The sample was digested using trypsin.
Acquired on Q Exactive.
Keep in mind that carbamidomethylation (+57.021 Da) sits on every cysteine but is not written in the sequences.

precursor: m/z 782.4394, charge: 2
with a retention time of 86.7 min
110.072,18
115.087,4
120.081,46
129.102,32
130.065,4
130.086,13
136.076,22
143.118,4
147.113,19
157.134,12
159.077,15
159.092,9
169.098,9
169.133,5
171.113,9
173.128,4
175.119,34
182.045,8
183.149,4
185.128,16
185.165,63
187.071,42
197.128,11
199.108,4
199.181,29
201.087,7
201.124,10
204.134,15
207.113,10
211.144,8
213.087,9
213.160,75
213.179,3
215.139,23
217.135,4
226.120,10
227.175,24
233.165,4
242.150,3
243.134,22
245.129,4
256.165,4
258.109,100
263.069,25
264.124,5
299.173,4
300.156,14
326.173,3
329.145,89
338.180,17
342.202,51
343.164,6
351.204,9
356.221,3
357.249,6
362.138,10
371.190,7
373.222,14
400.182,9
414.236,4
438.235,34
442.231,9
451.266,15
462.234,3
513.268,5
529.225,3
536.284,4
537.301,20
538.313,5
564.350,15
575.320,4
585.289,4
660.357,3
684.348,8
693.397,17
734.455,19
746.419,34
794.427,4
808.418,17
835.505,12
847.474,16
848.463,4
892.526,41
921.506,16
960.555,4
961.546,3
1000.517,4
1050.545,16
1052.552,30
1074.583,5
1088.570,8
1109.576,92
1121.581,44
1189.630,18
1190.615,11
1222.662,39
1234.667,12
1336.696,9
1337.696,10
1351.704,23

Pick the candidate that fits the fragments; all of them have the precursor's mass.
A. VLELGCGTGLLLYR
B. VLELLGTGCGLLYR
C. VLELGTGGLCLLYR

Choice A, VLELGCGTGLLLYR. Counting the matched b and y ions gives 14 for A, 10 for B and 11 for C.

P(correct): 90%
Peak labels: 175.119 y1 +R; 338.180 y2 +Y; 451.266 y3 +L; 564.350 y4 +L; 734.455 y6 +GL; 835.505 y7 +T; 892.526 y8 +G; 1052.552 y9 +C; 1109.576 y10 +G; 1222.662 y11 +L; 1351.704 y12 +E; 213.160 b2 +VL; 342.202 b3 +E; 1000.517 b10; 185.165 a2; 300.156 ELG internal; 136.076 Imm-Y